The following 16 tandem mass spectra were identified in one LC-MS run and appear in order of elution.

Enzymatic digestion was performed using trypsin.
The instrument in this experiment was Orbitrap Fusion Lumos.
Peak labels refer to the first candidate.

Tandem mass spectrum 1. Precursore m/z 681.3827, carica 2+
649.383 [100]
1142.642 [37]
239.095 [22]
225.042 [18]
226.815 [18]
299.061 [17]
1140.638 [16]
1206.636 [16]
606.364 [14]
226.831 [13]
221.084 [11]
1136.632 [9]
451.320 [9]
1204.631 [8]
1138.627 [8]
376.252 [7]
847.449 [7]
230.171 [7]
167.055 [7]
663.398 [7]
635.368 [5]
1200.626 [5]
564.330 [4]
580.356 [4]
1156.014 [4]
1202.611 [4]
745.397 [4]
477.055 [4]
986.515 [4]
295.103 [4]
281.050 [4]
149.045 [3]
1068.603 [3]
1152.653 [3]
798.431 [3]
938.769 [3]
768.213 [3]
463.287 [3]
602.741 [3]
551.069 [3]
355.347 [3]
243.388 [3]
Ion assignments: b1 = 376.252, y1 = 451.320, b2 = 463.287, b3 = 564.330, b4 = 635.368, precursor-CH4SO^2 = 649.383, y3-CH4SO = 663.398, y4 = 798.431, b6-CH4SO = 847.449, y6 = 986.515
Ranking:
- (tmtpro)-ASTAM(ox)EK(tmtpro), probable, 90%
Mods: a TMTpro tag on the N-terminus, oxidation on M5 and a TMTpro tag on K7; Error: -0.7 ppm; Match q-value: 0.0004; Stretches of unproven order: M5-E6

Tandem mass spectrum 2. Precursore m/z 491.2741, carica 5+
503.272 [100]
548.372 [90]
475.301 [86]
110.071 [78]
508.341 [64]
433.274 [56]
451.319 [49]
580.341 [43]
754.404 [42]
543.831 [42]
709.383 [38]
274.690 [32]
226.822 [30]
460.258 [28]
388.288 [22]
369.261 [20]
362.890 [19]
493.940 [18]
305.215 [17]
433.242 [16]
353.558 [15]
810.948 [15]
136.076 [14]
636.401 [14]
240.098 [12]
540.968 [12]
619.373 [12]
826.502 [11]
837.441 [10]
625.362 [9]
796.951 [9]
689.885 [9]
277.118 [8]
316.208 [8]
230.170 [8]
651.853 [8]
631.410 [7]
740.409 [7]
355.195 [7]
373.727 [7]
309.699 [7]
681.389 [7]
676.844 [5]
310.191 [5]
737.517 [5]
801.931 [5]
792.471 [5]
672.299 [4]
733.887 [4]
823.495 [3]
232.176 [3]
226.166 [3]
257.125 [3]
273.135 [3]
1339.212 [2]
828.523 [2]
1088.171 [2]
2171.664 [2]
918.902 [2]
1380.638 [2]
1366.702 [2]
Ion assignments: imm H = 110.071, imm Y = 136.076, y1^2 = 226.166, y2^2 = 274.690, whole tag = 305.215, b4^3 = 362.890, b1^2 = 369.261, y1 = 451.319, b6^3 = 460.258, b3^2 = 475.301, b7^3 = 503.272, b8^3 = 540.968, b4^2 = 543.831, y2 = 548.372, b5^2 = 625.362, y3-CH4SO = 631.410, b6^2 = 689.885, b1 = 737.517, b7^2 = 754.404, b8^2 = 810.948, y8 = 1366.702
Ranking:
- (tmtpro)-K(tmtpro)PDHYEEIHM(ox)PK(tmtpro), secure, 99%
Mods: a TMTpro tag on the N-terminus, a TMTpro tag on K1, oxidation on M10 and a TMTpro tag on K12; Error: -2.5 ppm; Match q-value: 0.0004; Stretches of unproven order: P2-D3, H9-M10

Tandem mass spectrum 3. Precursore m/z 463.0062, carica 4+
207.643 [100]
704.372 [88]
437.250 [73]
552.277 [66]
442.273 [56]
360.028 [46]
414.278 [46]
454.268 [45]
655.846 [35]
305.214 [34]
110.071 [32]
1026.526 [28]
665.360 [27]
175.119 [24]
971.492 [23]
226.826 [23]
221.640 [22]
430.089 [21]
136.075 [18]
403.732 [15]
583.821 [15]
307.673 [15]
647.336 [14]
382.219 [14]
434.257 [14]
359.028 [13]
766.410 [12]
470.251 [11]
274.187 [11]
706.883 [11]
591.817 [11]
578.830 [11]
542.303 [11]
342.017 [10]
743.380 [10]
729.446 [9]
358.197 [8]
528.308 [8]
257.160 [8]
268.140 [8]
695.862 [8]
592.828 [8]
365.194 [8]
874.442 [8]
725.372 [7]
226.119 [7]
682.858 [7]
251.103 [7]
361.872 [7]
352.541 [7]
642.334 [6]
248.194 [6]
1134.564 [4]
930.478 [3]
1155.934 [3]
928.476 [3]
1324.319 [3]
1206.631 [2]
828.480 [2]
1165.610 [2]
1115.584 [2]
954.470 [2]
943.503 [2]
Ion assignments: imm H = 110.071, imm Y = 136.075, y1 = 175.119, b1^2 = 221.640, int. PQ = 226.119, y2-NH3 = 257.160, y2 = 274.187, whole tag = 305.214, b6^3 = 361.872, int. PQR = 382.219, b4-NH3^2 = 403.732, a1 = 414.278, y3 = 437.250, b1 = 442.273, b6^2 = 542.303, y4 = 552.277, b7-H2O^2 = 583.821, y9^2 = 591.817, b7^2 = 592.828, int. PQRPY = 642.334, y10-NH3^2 = 647.336, y10^2 = 655.846, y5 = 665.360, y11-NH3^2 = 695.862, y11^2 = 704.372, b9^2 = 706.883, int. PQRPYT = 743.380, y6 = 766.410, y8 = 1026.526
Ranking:
- (tmtpro)-HPQRPYTLDYVR, secure, 99%
Mods: a TMTpro tag on the N-terminus; Error: -0.5 ppm; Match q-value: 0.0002; Stretches of unproven order: P5-Y6

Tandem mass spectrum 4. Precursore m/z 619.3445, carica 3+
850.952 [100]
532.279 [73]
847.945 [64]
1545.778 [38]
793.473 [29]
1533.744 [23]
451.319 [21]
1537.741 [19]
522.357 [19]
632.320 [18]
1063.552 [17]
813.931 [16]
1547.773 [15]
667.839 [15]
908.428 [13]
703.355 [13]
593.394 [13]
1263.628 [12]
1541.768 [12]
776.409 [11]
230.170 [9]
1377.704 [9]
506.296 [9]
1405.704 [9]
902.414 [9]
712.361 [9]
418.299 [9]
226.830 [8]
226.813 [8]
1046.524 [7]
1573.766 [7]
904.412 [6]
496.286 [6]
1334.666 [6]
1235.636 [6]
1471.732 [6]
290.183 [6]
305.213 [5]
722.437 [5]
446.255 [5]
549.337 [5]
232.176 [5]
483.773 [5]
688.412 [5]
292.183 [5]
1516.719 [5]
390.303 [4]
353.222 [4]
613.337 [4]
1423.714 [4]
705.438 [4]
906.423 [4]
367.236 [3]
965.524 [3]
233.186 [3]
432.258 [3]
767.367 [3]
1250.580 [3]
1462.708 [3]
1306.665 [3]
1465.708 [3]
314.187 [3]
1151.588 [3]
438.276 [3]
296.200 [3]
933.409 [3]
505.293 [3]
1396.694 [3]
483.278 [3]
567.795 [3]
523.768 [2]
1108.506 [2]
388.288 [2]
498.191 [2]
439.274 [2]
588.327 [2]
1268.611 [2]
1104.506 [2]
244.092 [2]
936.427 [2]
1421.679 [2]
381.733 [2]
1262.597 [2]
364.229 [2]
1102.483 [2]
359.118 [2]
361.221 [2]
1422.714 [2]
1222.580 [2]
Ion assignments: int. GEG = 244.092, whole tag = 305.213, b3^2 = 353.222, int. GEGD = 359.118, b4^2 = 381.733, a1 = 390.303, b1 = 418.299, b5^2 = 446.255, y1 = 451.319, y2 = 522.357, b7-NH3^2 = 523.768, b7^2 = 532.279, b2 = 549.337, b8^2 = 567.795, y3 = 593.394, precursor-H2O^3 = 613.337, b9^2 = 632.320, b10^2 = 667.839, b3-NH3 = 688.412, b11^2 = 703.355, b3 = 705.438, y4 = 722.437, y5 = 793.473, y7 = 965.524, b7-NH3 = 1046.524, b7 = 1063.552, y9 = 1151.588, a9 = 1235.636, b9 = 1263.628, a10 = 1306.665, b10 = 1334.666, a11 = 1377.704, b11 = 1405.704
Ranking:
- (tmtpro)-IMRGEGDAEAAK(tmtpro), secure, 99%
Mods: a TMTpro tag on the N-terminus and a TMTpro tag on K12; Error: -0.1 ppm; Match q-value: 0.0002; Stretches of unproven order: G6-D7

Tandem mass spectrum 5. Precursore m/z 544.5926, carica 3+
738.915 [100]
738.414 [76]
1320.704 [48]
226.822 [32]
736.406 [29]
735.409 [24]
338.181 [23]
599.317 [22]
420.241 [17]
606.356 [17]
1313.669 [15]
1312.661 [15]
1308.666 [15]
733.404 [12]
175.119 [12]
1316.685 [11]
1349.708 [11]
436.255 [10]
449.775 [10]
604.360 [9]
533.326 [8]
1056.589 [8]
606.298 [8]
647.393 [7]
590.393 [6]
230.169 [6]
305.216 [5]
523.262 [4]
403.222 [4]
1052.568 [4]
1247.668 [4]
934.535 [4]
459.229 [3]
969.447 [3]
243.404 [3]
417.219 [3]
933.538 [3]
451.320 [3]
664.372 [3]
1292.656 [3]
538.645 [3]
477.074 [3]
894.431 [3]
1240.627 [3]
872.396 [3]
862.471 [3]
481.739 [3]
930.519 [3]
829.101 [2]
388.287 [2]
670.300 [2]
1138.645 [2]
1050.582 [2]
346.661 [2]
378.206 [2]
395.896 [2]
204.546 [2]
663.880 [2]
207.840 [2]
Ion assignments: y1 = 175.119, whole tag = 305.216, b4^2 = 417.219, b1 = 436.255, y5-CH4SO = 459.229, b5^2 = 481.739, precursor-CH4SO^3 = 523.262, b2 = 599.317, y6-CH4SO = 606.298, y6 = 670.300, y8-CH4SO = 872.396
Ranking:
- (tmtpro)-MYPHEFSGGM(ox)R, probable, 90%
Mods: a TMTpro tag on the N-terminus and oxidation on M10; Error: +0.2 ppm; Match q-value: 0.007; Stretches of unproven order: P3-H4, F6-M10

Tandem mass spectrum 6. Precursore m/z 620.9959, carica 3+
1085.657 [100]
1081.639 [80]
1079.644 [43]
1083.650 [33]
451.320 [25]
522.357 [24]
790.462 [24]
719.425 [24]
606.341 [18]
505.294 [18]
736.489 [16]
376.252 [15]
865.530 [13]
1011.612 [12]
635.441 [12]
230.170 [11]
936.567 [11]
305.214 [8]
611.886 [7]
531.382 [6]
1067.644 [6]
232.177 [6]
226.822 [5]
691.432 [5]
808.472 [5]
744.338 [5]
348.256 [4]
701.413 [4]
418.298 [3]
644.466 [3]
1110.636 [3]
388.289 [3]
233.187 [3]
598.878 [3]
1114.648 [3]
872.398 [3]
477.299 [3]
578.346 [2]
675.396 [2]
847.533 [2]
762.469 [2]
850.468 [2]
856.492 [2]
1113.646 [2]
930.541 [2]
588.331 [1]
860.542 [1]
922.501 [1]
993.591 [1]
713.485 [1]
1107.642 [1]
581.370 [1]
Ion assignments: whole tag = 305.214, b1 = 418.298, b2 = 531.382, b3 = 644.466, b4-H2O = 713.485, y7 = 744.338, b5 = 860.542, y8 = 872.398
Ranking:
- (tmtpro)-IIISEEQGSNSHSR, probable, 90%
Mods: a TMTpro tag on the N-terminus; Error: -0.2 ppm; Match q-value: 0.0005; Stretches of unproven order: S4-E5, G8-R14

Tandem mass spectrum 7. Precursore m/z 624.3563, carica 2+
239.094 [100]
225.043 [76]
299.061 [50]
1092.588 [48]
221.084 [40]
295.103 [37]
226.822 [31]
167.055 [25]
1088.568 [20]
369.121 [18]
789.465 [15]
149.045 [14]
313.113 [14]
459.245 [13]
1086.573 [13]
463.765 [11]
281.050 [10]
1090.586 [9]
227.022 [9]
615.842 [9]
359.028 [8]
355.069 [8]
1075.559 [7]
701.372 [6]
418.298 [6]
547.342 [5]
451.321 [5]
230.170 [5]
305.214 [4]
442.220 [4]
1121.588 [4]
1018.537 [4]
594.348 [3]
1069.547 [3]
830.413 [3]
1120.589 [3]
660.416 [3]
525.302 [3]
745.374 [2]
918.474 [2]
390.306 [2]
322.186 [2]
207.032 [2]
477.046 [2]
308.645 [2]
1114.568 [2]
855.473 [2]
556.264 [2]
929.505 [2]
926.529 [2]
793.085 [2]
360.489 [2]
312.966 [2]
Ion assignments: whole tag = 305.214, y2 = 322.186, a1 = 390.306, b1 = 418.298, y3-NH3 = 442.220, y3 = 459.245, b5^2 = 463.765, b2 = 547.342, precursor-NH3^2 = 615.842, b3 = 660.416, y5 = 701.372, b4 = 789.465, y6 = 830.413, b5 = 926.529
Ranking:
- (tmtpro)-IEIEHFR, probable, 90%
Mods: a TMTpro tag on the N-terminus; Error: -1.1 ppm; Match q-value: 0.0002; Stretches of unproven order: F6-R7

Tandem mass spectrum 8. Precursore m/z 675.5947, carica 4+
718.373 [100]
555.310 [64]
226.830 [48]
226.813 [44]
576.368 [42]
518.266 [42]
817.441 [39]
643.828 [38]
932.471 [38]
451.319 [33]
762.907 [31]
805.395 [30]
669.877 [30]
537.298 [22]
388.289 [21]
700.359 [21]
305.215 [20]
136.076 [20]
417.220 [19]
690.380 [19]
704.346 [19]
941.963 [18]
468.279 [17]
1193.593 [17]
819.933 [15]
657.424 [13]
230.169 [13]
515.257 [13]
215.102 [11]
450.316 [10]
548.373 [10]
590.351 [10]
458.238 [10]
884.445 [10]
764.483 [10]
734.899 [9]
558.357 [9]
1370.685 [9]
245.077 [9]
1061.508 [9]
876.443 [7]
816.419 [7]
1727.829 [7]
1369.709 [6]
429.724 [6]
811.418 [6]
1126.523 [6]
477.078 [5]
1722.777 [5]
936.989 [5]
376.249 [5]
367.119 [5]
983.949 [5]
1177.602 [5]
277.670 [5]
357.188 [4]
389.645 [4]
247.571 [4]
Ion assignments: imm Y = 136.076, int. VD = 215.102, int. DE = 245.077, whole tag = 305.215, y4 = 417.220, b1 = 468.279, y5 = 518.266, b2-H2O = 537.298, b2 = 555.310, y9^2 = 669.877, a3 = 690.380, b3-H2O = 700.359, y6 = 704.346, b3 = 718.373, y11^2 = 762.907, y7 = 805.395, y12-NH3^2 = 811.418, b4 = 817.441, y12^2 = 819.933, y13^2 = 884.445, b5 = 932.471, y14^2 = 941.963, b6 = 1061.508
Ranking:
- (tmtpro)-YSYVDENGETK(tmtpro)TWTGQGR, secure, 99%
Mods: a TMTpro tag on the N-terminus and a TMTpro tag on K11; Error: +0.5 ppm; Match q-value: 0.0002; Stretches of unproven order: G8-E9, T10-K11, G15-R18

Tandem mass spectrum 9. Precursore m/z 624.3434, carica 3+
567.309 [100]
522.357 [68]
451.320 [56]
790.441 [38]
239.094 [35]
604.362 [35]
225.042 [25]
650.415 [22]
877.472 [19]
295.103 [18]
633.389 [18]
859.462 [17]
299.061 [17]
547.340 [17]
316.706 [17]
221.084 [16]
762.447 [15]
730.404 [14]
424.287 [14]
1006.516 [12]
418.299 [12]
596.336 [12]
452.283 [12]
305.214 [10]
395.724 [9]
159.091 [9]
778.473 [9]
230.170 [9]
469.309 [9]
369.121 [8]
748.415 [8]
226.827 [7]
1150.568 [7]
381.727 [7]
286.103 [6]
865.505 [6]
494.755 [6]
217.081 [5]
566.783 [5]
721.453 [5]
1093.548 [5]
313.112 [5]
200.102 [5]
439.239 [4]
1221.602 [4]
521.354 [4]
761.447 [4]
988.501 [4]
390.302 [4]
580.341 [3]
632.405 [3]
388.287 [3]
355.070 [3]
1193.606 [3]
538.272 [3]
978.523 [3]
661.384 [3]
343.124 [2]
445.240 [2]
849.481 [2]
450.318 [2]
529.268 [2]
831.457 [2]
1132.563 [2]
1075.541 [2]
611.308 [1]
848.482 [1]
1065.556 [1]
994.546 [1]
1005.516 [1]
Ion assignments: imm W = 159.091, int. AQ = 200.102, int. SE = 217.081, whole tag = 305.214, a1 = 390.302, b1 = 418.299, y1 = 451.320, y2 = 522.357, b2 = 547.340, b3 = 604.362, y3-H2O = 632.405, y3-NH3 = 633.389, y3 = 650.415, y4 = 721.453, y5-NH3 = 761.447, a4 = 762.447, y5 = 778.473, b4 = 790.441, y6-NH3 = 848.482, a5 = 849.481, b5-H2O = 859.462, y6 = 865.505, b5 = 877.472, a6 = 978.523, b6-H2O = 988.501, y7 = 994.546, b6 = 1006.516, a7 = 1065.556, b7-H2O = 1075.541, b7 = 1093.548, b8-H2O = 1132.563, b8 = 1150.568, a9 = 1193.606, b9 = 1221.602
Ranking:
- (tmtpro)-LEGWSESGAQAK(tmtpro), secure, 99%
Mods: a TMTpro tag on the N-terminus and a TMTpro tag on K12; Error: +0.1 ppm; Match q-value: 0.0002; Stretches of unproven order: none

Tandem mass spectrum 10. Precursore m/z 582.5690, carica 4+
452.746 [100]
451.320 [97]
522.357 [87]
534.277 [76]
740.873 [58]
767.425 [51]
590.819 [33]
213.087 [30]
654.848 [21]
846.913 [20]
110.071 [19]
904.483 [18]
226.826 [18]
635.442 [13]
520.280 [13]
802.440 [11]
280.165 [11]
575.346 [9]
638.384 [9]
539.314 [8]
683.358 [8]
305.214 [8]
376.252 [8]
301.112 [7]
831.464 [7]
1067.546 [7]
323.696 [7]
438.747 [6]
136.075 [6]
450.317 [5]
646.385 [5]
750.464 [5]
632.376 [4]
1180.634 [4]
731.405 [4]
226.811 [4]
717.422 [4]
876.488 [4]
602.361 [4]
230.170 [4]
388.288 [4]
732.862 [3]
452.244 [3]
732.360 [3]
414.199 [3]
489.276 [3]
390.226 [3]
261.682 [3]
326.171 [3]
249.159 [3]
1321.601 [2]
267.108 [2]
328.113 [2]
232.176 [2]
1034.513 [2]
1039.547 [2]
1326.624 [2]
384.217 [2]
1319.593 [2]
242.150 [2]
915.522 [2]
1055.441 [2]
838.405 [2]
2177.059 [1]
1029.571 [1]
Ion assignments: imm H = 110.071, imm Y = 136.075, int. DP = 213.087, int. IQ = 242.150, y2^2 = 261.682, int. EH = 267.108, int. QGD = 301.112, whole tag = 305.214, int. PDL = 326.171, int. DPD = 328.113, b1 = 376.252, int. IQGD = 414.199, y1 = 451.320, b5^2 = 452.746, y2 = 522.357, b6^2 = 534.277, b2 = 539.314, b7^2 = 590.819, y3 = 635.442, b3 = 638.384, b8^2 = 654.848, b9^2 = 683.358, b10-NH3^2 = 732.360, b10-NH3^2+i = 732.862, b10^2 = 740.873, y4 = 750.464, b4 = 767.425, b12-NH3^2 = 838.405, b12^2 = 846.913, a5 = 876.488, b5 = 904.483, a6 = 1039.547, b6 = 1067.546, b7 = 1180.634
Ranking:
- (tmtpro)-AYVEHYIQGDPDLAK(tmtpro), secure, 99%
Mods: a TMTpro tag on the N-terminus and a TMTpro tag on K15; Error: +0.6 ppm; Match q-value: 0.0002; Stretches of unproven order: none

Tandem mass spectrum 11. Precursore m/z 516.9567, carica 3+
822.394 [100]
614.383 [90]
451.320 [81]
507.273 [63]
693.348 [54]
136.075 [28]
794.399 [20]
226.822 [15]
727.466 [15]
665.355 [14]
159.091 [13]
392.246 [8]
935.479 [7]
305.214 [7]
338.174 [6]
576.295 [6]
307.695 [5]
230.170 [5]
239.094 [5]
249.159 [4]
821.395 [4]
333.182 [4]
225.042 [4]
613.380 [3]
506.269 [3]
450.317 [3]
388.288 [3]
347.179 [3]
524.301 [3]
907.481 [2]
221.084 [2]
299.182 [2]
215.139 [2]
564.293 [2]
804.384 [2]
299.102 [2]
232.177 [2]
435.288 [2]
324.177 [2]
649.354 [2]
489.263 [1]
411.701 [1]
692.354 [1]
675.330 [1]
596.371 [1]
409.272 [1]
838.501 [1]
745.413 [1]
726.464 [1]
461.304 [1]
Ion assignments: imm Y = 136.075, imm W = 159.091, y2-NH3^2 = 299.182, whole tag = 305.214, y2^2 = 307.695, b1 = 392.246, y1 = 451.320, b2-H2O = 489.263, b2 = 507.273, y2-H2O = 596.371, y2 = 614.383, a3 = 665.355, b3 = 693.348, y3 = 727.466, a4 = 794.399, b4-H2O = 804.384, b4 = 822.394, y4-H2O = 838.501, a5 = 907.481, b5 = 935.479
Ranking:
- (tmtpro)-SDWEIYK(tmtpro), secure, 99%
Mods: a TMTpro tag on the N-terminus and a TMTpro tag on K7; Error: +0.1 ppm; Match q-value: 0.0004; Stretches of unproven order: none

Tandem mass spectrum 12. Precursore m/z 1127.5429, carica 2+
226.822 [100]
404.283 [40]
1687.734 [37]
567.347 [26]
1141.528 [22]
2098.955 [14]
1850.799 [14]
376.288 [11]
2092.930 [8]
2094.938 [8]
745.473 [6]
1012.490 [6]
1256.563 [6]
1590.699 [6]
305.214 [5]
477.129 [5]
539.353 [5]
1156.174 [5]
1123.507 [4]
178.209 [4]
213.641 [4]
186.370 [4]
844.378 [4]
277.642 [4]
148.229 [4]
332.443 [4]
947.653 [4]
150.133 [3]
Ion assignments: whole tag = 305.214, a1 = 376.288, b1 = 404.283, a2 = 539.353, b2 = 567.347, y15^2 = 844.378, y9 = 1012.490, y10-H2O = 1123.507, y10 = 1141.528, y11 = 1256.563, y14 = 1590.699, y15 = 1687.734, y16 = 1850.799
Ranking:
- (tmtpro)-VYPGNYDEYMTAATQAR, probable, 90%
Mods: a TMTpro tag on the N-terminus; Error: +0.7 ppm; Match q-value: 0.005; Stretches of unproven order: G4-Y6, Y9-R17

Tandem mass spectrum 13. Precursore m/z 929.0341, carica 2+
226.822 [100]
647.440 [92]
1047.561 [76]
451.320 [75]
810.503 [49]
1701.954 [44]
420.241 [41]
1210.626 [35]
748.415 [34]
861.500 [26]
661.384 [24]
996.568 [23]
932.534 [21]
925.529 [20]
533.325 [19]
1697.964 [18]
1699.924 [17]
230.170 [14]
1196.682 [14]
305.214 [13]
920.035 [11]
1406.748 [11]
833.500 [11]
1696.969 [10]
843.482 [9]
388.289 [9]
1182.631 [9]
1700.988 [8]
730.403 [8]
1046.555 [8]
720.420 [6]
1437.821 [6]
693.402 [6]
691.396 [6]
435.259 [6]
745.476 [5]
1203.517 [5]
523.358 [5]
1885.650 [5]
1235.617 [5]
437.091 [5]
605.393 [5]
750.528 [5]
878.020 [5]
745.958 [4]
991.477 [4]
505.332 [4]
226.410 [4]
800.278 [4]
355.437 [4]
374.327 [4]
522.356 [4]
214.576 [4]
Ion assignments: whole tag = 305.214, b1 = 420.241, y1 = 451.320, a2 = 505.332, b2 = 533.325, y3 = 647.440, b3 = 661.384, a4 = 720.420, b4-H2O = 730.403, b4 = 748.415, y4 = 810.503, a5 = 833.500, b5-H2O = 843.482, b5 = 861.500, precursor-H2O^2 = 920.035, y5 = 925.529, b6 = 932.534, y6 = 996.568, b7 = 1047.561, a8 = 1182.631, y8 = 1196.682, b8 = 1210.626, b10 = 1406.748, y10 = 1437.821
Ranking:
- (tmtpro)-DLQSIADYPVK(tmtpro), secure, 99%
Mods: a TMTpro tag on the N-terminus and a TMTpro tag on K11; Error: -0.2 ppm; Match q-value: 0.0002; Stretches of unproven order: P9-V10

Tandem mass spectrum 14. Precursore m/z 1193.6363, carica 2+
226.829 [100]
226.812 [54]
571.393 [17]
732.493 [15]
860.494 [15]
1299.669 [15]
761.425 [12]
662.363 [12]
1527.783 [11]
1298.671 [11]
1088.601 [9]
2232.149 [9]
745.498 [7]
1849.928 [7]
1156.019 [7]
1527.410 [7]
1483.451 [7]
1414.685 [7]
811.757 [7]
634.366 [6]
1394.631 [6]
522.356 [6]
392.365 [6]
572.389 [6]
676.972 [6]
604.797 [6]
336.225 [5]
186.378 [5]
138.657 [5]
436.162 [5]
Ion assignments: y5 = 571.393, a3 = 634.366, b3 = 662.363, b4 = 761.425, b5 = 860.494, b7 = 1088.601, y13 = 1298.671, y13+i = 1299.669
Ranking:
- (tmtpro)-GNWVVIDGGSAPENDIVAIR, probable, 90%
Mods: a TMTpro tag on the N-terminus; Error: -1.4 ppm; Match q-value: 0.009; Stretches of unproven order: G1-W3, I6-D7, G8-D15, I16-R20

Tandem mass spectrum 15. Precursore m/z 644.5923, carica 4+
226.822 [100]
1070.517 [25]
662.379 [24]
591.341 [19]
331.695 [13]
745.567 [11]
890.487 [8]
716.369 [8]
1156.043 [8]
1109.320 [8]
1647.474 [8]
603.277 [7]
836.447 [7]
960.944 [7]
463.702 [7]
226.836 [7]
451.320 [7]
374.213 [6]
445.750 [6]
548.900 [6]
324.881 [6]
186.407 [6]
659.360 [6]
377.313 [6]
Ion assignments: y3 = 374.213, b3 = 591.341, y5 = 603.277, b4 = 662.379, y6 = 716.369, b6 = 890.487, y9 = 1070.517
Ranking:
- (tmtpro)-TGQAVELFNQLPQELNDAQR, probable, 90%
Mods: a TMTpro tag on the N-terminus; Error: +1.5 ppm; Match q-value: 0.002; Stretches of unproven order: T1-Q3, V5-E6, L7-L11, P12-E14, N16-D17, A18-R20

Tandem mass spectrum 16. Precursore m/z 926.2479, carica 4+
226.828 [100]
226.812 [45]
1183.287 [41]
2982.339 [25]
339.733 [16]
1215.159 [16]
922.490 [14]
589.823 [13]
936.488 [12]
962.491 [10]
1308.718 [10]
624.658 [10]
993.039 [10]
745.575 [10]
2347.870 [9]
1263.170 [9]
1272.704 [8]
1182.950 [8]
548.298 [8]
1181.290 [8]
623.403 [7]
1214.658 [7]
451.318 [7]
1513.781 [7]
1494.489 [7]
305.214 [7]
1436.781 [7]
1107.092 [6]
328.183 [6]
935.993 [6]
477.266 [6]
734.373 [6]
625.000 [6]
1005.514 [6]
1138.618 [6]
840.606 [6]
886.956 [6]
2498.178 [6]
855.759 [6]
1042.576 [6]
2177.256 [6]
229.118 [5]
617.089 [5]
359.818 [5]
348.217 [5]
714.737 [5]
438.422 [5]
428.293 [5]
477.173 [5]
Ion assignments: y3^3 = 226.828, whole tag = 305.214, y3^2 = 339.733, y1 = 451.318, b2 = 477.266, b3 = 548.298, y8^2 = 589.823, b4 = 734.373, b6 = 962.491, y20^2 = 1214.658, y20^2+i = 1215.159, y21-NH3^2 = 1263.170
Ranking:
- (tmtpro)-GDAWIDVVNPATEAVISRIPDGQAEDARK(tmtpro), probable, 90%
Mods: a TMTpro tag on the N-terminus and a TMTpro tag on K29; Error: -1.2 ppm; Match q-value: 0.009; Stretches of unproven order: G1-D2, I5-D6, V7-N9, P10-D21, G22-D26, A27-R28